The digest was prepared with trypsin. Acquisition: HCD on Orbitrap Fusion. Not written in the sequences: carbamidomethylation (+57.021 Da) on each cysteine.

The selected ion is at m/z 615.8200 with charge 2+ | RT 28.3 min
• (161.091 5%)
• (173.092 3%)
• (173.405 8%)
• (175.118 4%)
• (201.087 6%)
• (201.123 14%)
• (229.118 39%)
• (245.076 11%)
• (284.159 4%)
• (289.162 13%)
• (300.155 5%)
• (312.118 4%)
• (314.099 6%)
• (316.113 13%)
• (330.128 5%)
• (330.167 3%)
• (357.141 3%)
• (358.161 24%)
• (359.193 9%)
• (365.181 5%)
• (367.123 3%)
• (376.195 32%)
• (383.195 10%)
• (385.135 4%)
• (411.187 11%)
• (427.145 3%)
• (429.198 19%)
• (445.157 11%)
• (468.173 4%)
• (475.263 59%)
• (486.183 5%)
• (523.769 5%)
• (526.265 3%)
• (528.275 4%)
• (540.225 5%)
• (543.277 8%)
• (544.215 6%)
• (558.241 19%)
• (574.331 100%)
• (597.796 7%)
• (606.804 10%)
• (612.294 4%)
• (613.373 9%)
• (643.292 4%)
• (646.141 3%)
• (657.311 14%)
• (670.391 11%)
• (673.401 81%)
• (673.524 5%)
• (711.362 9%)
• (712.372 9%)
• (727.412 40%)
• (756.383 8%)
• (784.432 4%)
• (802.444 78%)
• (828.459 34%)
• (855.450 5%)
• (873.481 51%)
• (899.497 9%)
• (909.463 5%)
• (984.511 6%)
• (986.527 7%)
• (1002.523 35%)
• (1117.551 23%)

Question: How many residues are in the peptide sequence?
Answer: The peptide is 12 residues long.

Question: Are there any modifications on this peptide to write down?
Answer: No modifications to list.

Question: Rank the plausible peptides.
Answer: LDEAEVVVSGGR, 99%

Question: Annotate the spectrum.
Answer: y6+ at 574.331, y7+ at 673.401, y8+ at 802.444, y5+ at 475.263, y9+ at 873.481, b2+ at 229.118, y10+ at 1002.523, y4+ at 376.195, b3+ at 358.161, y11+ at 1117.551, b4+ at 429.198, b5+ at 558.241, b6+ at 657.311, a2+ at 201.123, int(DEA) at 316.113, y3+ at 289.162, int(DE) at 245.076, int(DEAE) at 445.157, b4-H2O+ at 411.187, b7+ at 756.383, y10-H2O+ at 984.511, int(EA) at 201.087, int(EAE) at 330.128, int(AEV) at 300.155, b8+ at 855.450, y8-H2O+ at 784.432, int(EAE-H2O) at 312.118, y1+ at 175.118, int(EA-CO) at 173.092, a3+ at 330.167

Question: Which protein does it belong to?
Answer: Electron transfer flavoprotein subunit alpha (etfA, A0A0D8FSW0), residues 199 to 210.